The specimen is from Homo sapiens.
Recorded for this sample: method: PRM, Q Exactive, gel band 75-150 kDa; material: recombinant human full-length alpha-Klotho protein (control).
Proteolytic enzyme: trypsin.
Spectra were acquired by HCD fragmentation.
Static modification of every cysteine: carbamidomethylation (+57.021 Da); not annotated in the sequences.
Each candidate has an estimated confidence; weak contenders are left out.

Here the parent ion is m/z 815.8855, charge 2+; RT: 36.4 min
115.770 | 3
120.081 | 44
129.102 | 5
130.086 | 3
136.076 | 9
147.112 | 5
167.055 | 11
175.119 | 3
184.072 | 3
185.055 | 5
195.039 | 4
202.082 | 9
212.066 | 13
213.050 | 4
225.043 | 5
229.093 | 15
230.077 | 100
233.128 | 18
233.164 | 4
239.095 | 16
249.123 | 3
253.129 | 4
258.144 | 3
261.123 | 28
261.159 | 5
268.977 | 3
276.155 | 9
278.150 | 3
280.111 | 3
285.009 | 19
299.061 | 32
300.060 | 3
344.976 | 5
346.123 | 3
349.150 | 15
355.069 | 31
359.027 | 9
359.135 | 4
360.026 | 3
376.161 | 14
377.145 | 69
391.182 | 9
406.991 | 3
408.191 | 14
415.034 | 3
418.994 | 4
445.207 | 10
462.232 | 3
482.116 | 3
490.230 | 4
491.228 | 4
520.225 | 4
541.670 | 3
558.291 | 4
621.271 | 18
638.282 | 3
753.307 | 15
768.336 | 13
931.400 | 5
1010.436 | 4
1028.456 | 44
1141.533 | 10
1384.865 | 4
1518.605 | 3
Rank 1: N(deam)NFLLPYFTEDEK
Probability correct: 0.70
Other candidates: NN(deam)FLLPYFTEDEK, 0.30
The site of the modification is ambiguous.
Measured neutral mass: 1629.756 Da
Peak annotations for the first candidate: 147.112 (y1+), 276.155 (y2+), 391.182 (y3+), 520.225 (y4+), 621.271 (y5+), 768.336 (y6+), 931.400 (y7+), 1028.456 (y8+), 1141.533 (y9+), 230.077 (b2+), 377.145 (b3+), 490.230 (b4+), 129.102 (y1-H2O+), 130.086 (y1-NH3+), 258.144 (y2-H2O+), 376.161 (y6-NH3++), 1010.436 (y8-H2O+), 212.066 (b2-H2O+), 213.050 (b2-NH3+), 359.135 (b3-H2O+), 202.082 (a2+), 349.150 (a3+), 462.232 (a4+), 233.128 (internal PY-CO), 233.164 (internal FL-CO), 249.123 (internal FT), 261.123 (internal PY), 261.159 (internal FL), 346.123 (internal TED), 408.191 (internal PYF), 638.282 (internal PYFTE), 753.307 (internal PYFTED), 120.081 (immonium F), 136.076 (immonium Y)